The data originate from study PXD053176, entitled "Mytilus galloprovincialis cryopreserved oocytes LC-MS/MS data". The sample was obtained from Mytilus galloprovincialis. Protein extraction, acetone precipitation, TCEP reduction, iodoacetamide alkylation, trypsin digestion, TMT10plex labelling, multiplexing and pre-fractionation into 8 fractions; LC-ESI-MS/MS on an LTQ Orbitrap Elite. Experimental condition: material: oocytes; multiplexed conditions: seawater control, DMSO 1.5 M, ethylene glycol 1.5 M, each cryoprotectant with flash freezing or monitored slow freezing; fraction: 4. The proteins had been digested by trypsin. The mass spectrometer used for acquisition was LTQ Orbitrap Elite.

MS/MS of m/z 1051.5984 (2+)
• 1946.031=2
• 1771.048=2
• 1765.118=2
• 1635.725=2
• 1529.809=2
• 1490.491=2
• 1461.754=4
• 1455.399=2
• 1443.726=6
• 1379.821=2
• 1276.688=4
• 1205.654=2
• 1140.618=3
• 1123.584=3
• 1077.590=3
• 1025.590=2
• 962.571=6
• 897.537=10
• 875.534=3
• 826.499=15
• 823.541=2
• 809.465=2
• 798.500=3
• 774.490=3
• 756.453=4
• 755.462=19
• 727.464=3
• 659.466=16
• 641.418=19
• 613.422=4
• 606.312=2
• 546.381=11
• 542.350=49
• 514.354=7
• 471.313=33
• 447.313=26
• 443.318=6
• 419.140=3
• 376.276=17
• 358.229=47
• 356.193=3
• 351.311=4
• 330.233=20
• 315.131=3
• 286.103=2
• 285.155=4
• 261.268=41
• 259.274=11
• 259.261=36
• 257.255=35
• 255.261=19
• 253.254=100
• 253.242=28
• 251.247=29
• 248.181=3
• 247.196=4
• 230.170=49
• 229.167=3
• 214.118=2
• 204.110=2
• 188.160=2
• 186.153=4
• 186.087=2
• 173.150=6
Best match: [TMT6plex]-QLAVNAAQDSTDLVAK[TMT6plex] (99%)
Formula: C85[13C]8H158N22[15N]2O30 | Calculated monoisotopic mass: 2101.1785 Da | Precursor error: +1.8 ppm | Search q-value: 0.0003 | Source protein: T-complex protein 1 subunit alpha (MGAL_10B085441, A0A8B6DIG2) | Location: 462-477 | Organism: Mytilus galloprovincialis | Order not fixed by the main ion series: none
Assignments: intact tag 230.170 | b3 542.350 | b1 358.229 | b2 471.313 | y2 447.313 | a1 330.233 | b4 641.418 | b5 755.462 | y1 376.276 | y4 659.466 | b6 826.499 | y3 546.381 | b7 897.537 | a3 514.354 | y7 962.571 | b12 1443.726 | a2 443.318 | y10 1276.688 | a4 613.422 | internal AVN 285.155 | a5 727.464 | y8 1077.590 | y6 875.534 | a6 798.500 | y5 774.490 | b9-NH3 1123.584 | internal AQD 315.131 | b9 1140.618 | internal DSTD 419.140 | internal AVNA 356.193 | b8 1025.590 | y9 1205.654 | internal VN 214.118 | internal NA 186.087 | b6-NH3 809.465